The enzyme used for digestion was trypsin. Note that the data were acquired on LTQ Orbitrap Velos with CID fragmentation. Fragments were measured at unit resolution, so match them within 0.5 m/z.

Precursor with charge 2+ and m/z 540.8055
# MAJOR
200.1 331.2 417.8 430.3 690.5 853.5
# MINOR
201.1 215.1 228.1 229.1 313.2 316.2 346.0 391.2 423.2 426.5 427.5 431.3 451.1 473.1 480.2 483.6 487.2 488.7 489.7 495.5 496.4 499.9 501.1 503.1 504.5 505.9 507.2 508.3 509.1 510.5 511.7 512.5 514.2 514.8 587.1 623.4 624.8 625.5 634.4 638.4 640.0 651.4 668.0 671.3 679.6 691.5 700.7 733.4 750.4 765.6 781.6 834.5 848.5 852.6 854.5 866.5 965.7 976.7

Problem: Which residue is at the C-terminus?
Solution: K, lysine.

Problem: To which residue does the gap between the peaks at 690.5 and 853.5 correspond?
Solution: Observed 163.0, residue mass 163.1, matched to tyrosine (Y).

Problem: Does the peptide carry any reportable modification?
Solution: Negative.

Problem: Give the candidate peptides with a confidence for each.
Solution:
#1 NIYFLVPSK [90%]

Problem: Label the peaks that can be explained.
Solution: 200.1 -> a2+; 228.1 -> b2+; 313.2 -> y3-H2O+; 331.2 -> y3+; 391.2 -> b3+; 430.3 -> y4+; 431.3 -> y4+ isotope; 634.4 -> b5-NH3+; 651.4 -> b5+; 690.5 -> y6+; 691.5 -> y6+ isotope; 733.4 -> b6-NH3+; 750.4 -> b6+; 853.5 -> y7+; 854.5 -> y7+ isotope

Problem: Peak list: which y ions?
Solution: y3, y4, y6 and y7.

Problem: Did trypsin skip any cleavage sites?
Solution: None were missed.